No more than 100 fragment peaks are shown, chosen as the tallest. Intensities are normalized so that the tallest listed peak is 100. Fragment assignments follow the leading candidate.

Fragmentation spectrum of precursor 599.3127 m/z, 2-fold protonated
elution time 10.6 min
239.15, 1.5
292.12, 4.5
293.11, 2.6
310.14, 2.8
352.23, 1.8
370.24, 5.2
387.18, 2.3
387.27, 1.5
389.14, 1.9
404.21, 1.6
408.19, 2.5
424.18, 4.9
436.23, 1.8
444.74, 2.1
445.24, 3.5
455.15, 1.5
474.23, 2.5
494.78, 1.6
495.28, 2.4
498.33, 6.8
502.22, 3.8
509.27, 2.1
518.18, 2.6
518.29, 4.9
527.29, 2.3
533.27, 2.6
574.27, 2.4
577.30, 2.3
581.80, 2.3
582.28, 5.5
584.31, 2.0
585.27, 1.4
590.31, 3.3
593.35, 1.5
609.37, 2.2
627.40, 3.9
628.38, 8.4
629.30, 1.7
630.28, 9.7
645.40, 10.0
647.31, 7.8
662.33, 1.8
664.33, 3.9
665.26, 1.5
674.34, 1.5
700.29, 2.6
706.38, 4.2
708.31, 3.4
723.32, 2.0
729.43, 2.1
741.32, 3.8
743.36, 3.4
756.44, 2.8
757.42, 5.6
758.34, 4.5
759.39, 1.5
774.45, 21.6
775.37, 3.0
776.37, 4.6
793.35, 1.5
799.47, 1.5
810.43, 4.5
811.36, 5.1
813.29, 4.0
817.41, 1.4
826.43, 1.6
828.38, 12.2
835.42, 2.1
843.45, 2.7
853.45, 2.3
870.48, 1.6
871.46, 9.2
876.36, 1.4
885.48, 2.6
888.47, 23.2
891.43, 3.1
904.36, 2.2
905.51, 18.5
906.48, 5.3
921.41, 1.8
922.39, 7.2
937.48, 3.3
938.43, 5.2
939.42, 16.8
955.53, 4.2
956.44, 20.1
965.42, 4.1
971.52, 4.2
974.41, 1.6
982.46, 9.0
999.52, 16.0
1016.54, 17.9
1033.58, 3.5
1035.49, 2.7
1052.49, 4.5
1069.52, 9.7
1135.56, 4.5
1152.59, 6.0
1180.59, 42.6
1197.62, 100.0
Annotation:
* 310.14 = y2+ +QY
* 424.18 = y3+ +N
* 700.29 = y5+ +FE
* 828.38 = y6+ +K
* 956.44 = y7+ +Q
* 1069.52 = y8+ +I
* 370.24 = b3+ +KIQ
* 498.33 = b4+ +K
* 645.40 = b5+ +F
* 774.45 = b6+ +E
* 888.47 = b7+ +N
* 444.74 = b7++
* 1016.54 = b8+ +Q
* 292.12 = y2-H2O+
* 293.11 = y2-NH3+
* 811.36 = y6-NH3+
* 938.43 = y7-H2O+
* 939.42 = y7-NH3+
* 1052.49 = y8-NH3+
* 352.23 = b3-H2O+
* 627.40 = b5-H2O+
* 628.38 = b5-NH3+
* 756.44 = b6-H2O+
* 757.42 = b6-NH3+
* 870.48 = b7-H2O+
* 871.46 = b7-NH3+
* 436.23 = b7-NH3++
* 999.52 = b8-NH3+
* 590.31 = prec-H2O++
* 1197.62 = prec+
* 533.27 = int QKFE
Interpretation: KIQKFENQY
Probability correct: 99%
Formula: C55H84N14O16 | Theoretical neutral mass: 1196.6190 Da | Precursor error: -6.8 ppm | Matched intensity: 56% | Backbone bonds with an ion: 8 of 8 | From protein: Interferon-induced GTP-binding protein Mx1 (MX1, P20591) | Residues: 432-440 | Protein's organism: Homo sapiens | Order not fixed by the main ion series: none

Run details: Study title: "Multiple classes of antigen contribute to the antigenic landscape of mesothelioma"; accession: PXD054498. The biological material was derived from Homo sapiens. Conditions of this sample: material: pleural effusion cells; clinical group: epithelioid malignant pleural mesothelioma; extract: HLA class I peptides (W6/32 immunoprecipitation). Digestion enzyme: none used. The mass spectrometer used for acquisition was Bruker Daltonics timsTOF series.